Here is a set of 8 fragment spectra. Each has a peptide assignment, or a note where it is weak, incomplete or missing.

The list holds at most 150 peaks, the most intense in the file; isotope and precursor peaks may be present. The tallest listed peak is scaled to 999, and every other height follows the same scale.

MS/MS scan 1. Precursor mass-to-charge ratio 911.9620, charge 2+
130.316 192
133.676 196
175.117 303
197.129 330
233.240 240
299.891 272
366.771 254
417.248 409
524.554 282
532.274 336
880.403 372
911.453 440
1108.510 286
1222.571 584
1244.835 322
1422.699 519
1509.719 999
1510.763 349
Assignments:
ion	m/z
y(1)	175.117
y(3)	417.248
y(4)	532.274
y(7)	880.403
y(9)	1108.510
y(10)	1222.571
y(12)	1422.699
y(13)	1509.719
b(2)-H2O	197.129
Interpretation: ITVSSINDINSFN[Deamidated]LER [near certain]
Theoretical neutral mass: 1821.9109 Da
Backbone bonds with an ion: 8 of 15
Neutral mass: 1821.909 Da

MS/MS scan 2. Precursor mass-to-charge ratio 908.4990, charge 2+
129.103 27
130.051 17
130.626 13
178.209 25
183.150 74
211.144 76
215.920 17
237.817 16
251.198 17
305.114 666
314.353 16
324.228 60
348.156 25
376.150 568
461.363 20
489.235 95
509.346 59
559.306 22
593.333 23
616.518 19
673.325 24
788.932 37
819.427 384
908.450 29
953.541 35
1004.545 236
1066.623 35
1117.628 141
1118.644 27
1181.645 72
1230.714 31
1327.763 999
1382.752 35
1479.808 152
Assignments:
ion	m/z
y(5)	593.333
y(7)	819.427
y(9)	1004.545
y(10)	1117.628
y(11)	1230.714
y(12)	1327.763
b(2)	305.114
b(3)	376.150
b(4)	489.235
y(1)-H2O	129.103
a(3)	348.156
internal-LP-CO	183.150
internal-LP	211.144
internal-LPL	324.228
internal-PLIGK	509.346
internal-PEFALD	673.325
Interpretation: [Formyl]-FEALPLIGKPEFALDK [very likely]
Theoretical neutral mass: 1814.9818 Da
Backbone bonds with an ion: 8 of 15
Neutral mass: 1814.983 Da

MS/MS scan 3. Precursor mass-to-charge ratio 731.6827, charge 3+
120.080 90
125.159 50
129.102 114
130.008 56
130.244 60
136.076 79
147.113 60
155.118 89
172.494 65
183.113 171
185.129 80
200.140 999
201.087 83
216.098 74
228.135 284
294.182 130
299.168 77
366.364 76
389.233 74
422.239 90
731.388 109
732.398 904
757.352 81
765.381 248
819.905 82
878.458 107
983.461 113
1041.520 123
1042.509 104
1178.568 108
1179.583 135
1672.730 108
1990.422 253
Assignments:
ion	m/z
y(1)	147.113
y(2)	294.182
y(3)	422.239
y(6)	765.381
y(7)	878.458
y(8)	1041.520
y(9)	1178.568
y(16)++	983.461
b(2)	228.135
b(3)	299.168
y(1)-H2O	129.102
a(2)	200.140
internal-LA	185.129
internal-AE	201.087
Imm-F	120.080
Imm-Y	136.076
Interpretation: NLAEETDEIHYLN[Deamidated]DIQFK [very likely]
Theoretical neutral mass: 2192.0273 Da
Backbone bonds with an ion: 9 of 17
Neutral mass: 2192.026 Da

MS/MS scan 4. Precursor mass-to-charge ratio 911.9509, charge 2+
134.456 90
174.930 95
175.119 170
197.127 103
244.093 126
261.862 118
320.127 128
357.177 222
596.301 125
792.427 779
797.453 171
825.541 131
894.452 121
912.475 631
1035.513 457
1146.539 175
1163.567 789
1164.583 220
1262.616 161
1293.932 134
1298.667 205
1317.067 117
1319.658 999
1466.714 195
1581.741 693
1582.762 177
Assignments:
ion	m/z
y(1)	175.119
y(6)	792.427
y(8)	1035.513
y(9)	1163.567
y(10)	1262.616
y(11)	1319.658
y(12)	1466.714
y(13)	1581.741
b(3)	357.177
y(9)-NH3	1146.539
internal-QD	244.093
Interpretation: IQDFGVQNEP[Oxidation]VLEYR [toss-up]
Neutral mass: 1821.887 Da

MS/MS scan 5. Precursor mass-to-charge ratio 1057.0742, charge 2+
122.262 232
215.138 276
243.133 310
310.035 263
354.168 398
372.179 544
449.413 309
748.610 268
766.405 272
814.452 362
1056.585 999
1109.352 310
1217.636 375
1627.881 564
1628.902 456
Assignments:
ion	m/z
y(10)	1217.636
y(14)	1627.881
y(14)++	814.452
b(2)	243.133
b(3)	372.179
b(3)-H2O	354.168
a(2)	215.138
Interpretation: ELELPITVTEQDIQKVEK picked at isotope +1 [toss-up]
Neutral mass: 2112.134 Da (M+1 peak)

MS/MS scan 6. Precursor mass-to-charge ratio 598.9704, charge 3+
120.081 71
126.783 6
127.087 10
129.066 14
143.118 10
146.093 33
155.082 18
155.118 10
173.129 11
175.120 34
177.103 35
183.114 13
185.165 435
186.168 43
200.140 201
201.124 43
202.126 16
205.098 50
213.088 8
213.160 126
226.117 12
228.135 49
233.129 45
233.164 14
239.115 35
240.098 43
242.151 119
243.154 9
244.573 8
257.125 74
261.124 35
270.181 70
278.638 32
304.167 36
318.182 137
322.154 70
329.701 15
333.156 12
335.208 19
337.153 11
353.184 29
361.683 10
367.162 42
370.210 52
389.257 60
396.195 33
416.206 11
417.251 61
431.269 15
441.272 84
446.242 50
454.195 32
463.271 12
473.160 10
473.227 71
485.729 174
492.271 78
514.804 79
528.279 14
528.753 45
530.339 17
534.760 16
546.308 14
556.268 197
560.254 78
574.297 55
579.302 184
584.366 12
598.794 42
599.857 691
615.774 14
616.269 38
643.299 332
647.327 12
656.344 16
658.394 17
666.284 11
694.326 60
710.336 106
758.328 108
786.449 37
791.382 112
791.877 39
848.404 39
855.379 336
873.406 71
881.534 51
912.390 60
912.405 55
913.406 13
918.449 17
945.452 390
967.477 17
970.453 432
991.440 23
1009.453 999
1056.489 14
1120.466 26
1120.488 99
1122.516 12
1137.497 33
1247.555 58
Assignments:
ion	m/z
y(1)	175.120
y(2)	322.154
y(4)	556.268
y(4)++	278.638
y(5)	643.299
y(6)	758.328
y(7)	855.379
y(8)	912.405
y(9)	1009.453
b(2)	213.160
b(3)	270.181
b(4)	417.251
b(5)	530.339
b(6)	658.394
b(7)	786.449
y(4)-CH4SO	492.271
y(5)-CH4SO	579.302
y(6)-CH4SO	694.326
y(7)-CH4SO	791.382
y(8)-CH4SO	848.404
y(9)-CH4SO	945.452
y(9)-H2O	991.440
y(10)-NH3	1120.488
y(10)-H2O++	560.254
y(11)-H2O	1247.555
a(2)	185.165
a(4)	389.257
internal-PG-CO	127.087
internal-PG	155.082
internal-GF-CO	177.103
internal-GF	205.098
internal-PN[Deamidated]	213.088
internal-QP	226.117
internal-LQ	242.151
internal-QQ	257.125
internal-VGF	304.167
internal-GFL	318.182
internal-PGPN[Deamidated]	367.162
internal-LQQ	370.210
internal-GFLQ	446.242
internal-PGPN[Deamidated]S	454.195
Imm-F	120.081
a(2) isotope	186.168
internal-LQ isotope	243.154
y(8) isotope	913.406
Interpretation: LVGFLQQPGPN[Deamidated]SPHM[Oxidation]R [very likely]
Theoretical neutral mass: 1793.8883 Da
Backbone bonds with an ion: 13 of 15
Neutral mass: 1793.889 Da

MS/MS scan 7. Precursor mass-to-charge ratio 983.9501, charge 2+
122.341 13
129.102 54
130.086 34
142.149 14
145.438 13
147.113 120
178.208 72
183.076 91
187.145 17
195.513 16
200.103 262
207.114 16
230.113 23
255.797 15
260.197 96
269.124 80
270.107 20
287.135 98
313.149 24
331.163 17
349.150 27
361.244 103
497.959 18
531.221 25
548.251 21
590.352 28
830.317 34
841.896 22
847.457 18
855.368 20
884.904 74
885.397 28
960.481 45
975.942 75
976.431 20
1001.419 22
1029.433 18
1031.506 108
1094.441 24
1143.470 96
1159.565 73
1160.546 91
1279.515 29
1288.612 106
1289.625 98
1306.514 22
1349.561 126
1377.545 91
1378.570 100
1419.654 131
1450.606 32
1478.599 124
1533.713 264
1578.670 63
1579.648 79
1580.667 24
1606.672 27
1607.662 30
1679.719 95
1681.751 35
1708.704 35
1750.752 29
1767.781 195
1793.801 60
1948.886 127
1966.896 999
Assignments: no ion series assigned
Interpretation: unassigned
Neutral mass: 1965.886 Da

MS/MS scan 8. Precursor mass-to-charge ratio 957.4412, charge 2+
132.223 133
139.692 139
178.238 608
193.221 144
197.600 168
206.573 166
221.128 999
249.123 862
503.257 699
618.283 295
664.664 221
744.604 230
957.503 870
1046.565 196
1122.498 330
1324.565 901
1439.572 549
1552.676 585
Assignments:
ion	m/z
y(5)	503.257
y(6)	618.283
y(11)	1122.498
y(13)	1324.565
y(14)	1439.572
y(15)	1552.676
b(2)	249.123
a(2)	221.128
Interpretation: TFILDSDTNSTTN[Deamidated]GSSPR [very likely]
Theoretical neutral mass: 1912.8650 Da
Backbone bonds with an ion: 7 of 17
Neutral mass: 1912.868 Da

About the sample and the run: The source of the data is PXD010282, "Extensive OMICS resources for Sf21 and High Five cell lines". Species listed for the study: Spodoptera frugiperda and Trichoplusia ni. Protease used: trypsin. Where isotope peaks gave a fragment's charge, it was converted to its singly charged m/z.